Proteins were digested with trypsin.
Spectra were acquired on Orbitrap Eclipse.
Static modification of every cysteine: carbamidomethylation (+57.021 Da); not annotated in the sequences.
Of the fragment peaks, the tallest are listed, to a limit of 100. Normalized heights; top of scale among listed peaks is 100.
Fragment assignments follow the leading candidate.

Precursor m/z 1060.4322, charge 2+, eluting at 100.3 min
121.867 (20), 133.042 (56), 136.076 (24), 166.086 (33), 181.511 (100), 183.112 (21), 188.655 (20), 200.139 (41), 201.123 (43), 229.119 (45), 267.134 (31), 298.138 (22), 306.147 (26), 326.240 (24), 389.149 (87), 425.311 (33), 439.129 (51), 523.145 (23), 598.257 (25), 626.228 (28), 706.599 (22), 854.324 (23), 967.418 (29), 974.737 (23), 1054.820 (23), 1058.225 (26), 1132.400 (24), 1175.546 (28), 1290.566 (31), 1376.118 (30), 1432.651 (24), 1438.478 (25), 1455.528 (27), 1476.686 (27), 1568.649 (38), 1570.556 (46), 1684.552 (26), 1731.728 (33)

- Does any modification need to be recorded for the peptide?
  No reportable modification.

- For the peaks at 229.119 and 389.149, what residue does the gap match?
  The gap equals 160.030 and corresponds to cysteine (C) with carbamidomethylation, which has a residue mass of 160.031.

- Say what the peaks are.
  166.086 is y(1) +F, 267.134 is y(2) +T, 1175.546 is y(11), 1290.566 is y(12) +D, 1568.649 is y(14) +DY, 1731.728 is y(15) +Y, 229.119 is b(2) +VE, 389.149 is b(3) +C, 1455.528 is b(12), 1570.556 is b(13) +D, 306.147 is y(3)-H2O, 1438.478 is b(12)-NH3, 201.123 is a(2), 439.129 is internal CYD, 133.042 is immonium C(cam), 136.076 is immonium Y

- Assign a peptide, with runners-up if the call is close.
    VECYDYDNDGSHDLIGTF (99%)

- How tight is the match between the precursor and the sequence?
  The calculated m/z comes out at 1060.4311, for an error of +1.0 ppm.

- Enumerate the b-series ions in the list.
  b2, b3, b12 and b13.

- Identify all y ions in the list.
  y1, y2, y11, y12, y14 and y15.